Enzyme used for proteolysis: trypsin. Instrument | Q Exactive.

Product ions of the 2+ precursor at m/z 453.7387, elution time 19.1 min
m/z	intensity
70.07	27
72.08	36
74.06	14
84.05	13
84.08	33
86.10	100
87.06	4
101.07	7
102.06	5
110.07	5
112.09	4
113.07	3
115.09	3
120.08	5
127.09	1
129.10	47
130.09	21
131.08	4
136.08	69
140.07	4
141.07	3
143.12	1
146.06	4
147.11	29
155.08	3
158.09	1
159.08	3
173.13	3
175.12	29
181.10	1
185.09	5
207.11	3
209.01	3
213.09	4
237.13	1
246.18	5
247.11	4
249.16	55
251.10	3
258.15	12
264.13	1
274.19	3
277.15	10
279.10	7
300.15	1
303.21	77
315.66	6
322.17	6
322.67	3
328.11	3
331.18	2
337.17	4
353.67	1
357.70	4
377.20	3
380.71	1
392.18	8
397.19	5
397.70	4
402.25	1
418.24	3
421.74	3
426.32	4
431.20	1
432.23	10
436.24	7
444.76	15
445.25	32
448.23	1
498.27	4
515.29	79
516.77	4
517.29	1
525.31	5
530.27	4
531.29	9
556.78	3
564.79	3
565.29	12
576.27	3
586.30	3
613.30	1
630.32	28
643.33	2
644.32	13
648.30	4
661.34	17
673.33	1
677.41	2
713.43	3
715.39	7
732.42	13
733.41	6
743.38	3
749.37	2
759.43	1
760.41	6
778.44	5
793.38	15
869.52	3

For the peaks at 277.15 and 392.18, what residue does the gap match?
The separation is 115.03, consistent with aspartate (D) at residue mass 115.03.

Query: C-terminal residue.
It is arginine (R).

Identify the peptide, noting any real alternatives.
LYDPDKR (very strong, 99%)

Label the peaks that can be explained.
86.10 imm. L/I, 515.29 y4, 303.21 y2, 136.08 imm. Y, 249.16 a2, 84.08 imm. K-17, 175.12 y1, 630.32 y5, 70.07 imm. P, 793.38 y6, 258.15 y4^2+, 277.15 b2, 392.18 b3, 279.10 int(YD), 315.66 y5^2+, 397.19 y6^2+, 185.09 int(DP-28), 213.09 int(DP), 498.27 y4-17, 112.09 imm. R-17, 418.24 y3, 251.10 int(YD-28), 328.11 int(DPD), 613.30 y5-17, 158.09 y1-17

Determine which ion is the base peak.
m/z 86.10 corresponds to imm. L/I, i.e. the immonium ion of leucine or isoleucine.